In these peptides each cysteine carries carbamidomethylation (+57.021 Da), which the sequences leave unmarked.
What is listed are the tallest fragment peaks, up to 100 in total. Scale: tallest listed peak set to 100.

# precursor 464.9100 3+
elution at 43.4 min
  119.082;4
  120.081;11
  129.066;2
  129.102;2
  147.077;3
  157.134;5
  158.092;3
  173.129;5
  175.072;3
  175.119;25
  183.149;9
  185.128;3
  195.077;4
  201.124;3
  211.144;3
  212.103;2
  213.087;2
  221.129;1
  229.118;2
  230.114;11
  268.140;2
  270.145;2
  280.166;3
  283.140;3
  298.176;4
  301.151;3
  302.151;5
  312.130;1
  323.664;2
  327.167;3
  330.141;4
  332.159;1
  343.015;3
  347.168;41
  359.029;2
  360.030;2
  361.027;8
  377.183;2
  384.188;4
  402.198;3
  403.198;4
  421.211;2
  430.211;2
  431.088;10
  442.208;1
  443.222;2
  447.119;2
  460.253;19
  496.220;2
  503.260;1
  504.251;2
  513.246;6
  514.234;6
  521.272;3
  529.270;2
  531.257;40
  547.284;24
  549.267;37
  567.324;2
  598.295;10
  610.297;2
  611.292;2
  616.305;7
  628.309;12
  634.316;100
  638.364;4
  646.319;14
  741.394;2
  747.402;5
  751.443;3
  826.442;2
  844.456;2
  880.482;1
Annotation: 175.119 -> y1 +R, 347.168 -> y3 +GD, 460.253 -> y4 +L, 547.284 -> y5 +S, 634.316 -> y6 +S, 747.402 -> y7 +I, 844.456 -> y8 +P, 230.114 -> b2 +TQ, 301.151 -> b3 +A, 402.198 -> b4 +T, 549.267 -> b5 +F, 646.319 -> b6 +P, 158.092 -> y1-NH3, 330.141 -> y3-NH3, 443.222 -> y4-NH3, 529.270 -> y5-H2O, 616.305 -> y6-H2O, 826.442 -> y8-H2O, 212.103 -> b2-H2O, 213.087 -> b2-NH3, 283.140 -> b3-H2O, 384.188 -> b4-H2O, 531.257 -> b5-H2O, 628.309 -> b6-H2O, 741.394 -> b7-H2O, 521.272 -> a5, 147.077 -> int SS-CO, 173.129 -> int IS-CO, 175.072 -> int SS, 183.149 -> int PI-CO, 201.124 -> int IS, 211.144 -> int PI, 280.166 -> int PIS-H2O, 298.176 -> int PIS, 120.081 -> immonium F
Peptide: TQATFPISSLGDR - 99%
Chemical formula: C60H97N17O21; Explained intensity: 78%; Organism: Homo sapiens; Precursor neutral mass: 1391.708 Da; Stretches of unproven order: T1-Q2, G11-D12

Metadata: Source species: Homo sapiens. The proteins were cleaved with trypsin. Frag. method: HCD.